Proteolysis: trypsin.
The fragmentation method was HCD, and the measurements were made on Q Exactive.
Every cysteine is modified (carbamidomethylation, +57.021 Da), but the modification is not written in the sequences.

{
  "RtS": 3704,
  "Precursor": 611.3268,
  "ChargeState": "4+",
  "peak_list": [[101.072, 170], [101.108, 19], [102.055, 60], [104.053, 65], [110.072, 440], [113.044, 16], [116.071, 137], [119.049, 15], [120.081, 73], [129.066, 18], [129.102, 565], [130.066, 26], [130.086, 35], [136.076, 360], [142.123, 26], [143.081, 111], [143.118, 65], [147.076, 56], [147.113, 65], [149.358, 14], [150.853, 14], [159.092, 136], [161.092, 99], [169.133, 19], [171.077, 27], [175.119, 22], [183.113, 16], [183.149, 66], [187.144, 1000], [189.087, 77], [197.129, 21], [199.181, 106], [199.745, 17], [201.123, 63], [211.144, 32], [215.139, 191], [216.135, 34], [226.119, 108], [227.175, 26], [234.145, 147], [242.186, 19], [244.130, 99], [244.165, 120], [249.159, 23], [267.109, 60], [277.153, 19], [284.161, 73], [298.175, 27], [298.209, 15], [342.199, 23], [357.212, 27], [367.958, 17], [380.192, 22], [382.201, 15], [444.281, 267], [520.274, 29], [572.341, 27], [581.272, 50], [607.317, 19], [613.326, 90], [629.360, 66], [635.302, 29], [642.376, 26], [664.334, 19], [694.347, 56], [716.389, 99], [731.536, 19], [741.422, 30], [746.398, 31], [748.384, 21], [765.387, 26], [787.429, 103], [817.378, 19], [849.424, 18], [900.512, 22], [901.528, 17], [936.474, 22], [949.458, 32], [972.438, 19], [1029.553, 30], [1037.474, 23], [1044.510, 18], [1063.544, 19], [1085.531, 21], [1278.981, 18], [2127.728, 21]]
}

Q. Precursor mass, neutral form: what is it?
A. From (m/z − 1.00728) × 4 we get 2441.278 Da.

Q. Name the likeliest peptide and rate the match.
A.
1. TLIDKYDLSNLHEIASGGAPLSK (prob. 99%)

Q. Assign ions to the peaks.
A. 101.072: int GA-CO | 101.108: imm K | 102.055: imm E | 110.072: imm H | 129.066: int GA | 129.102: y1-H2O | 130.086: y1-NH3 | 136.076: imm Y | 147.113: y1 | 183.113: int LS-H2O | 183.149: int PL-CO | 187.144: a2 | 197.129: b2-H2O | 199.181: int LI-CO | 201.123: int LS | 211.144: int PL | 215.139: b2 | 216.135: y2-H2O | 226.119: int GAP | 227.175: int LI | 234.145: y2 | 244.130: int DK | 249.159: y5-H2O^2+ | 267.109: int HE | 298.175: int PLS | 342.199: int LID | 357.212: int IDK | 380.192: int LHE | 444.281: y4 | 520.274: int IDKY | 572.341: y6 | 629.360: y7 | 716.389: y8 | 787.429: y9 | 849.424: b7 | 900.512: y10 | 936.474: y18^2+ | 1029.553: y11

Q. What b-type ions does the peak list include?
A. b2 and b7.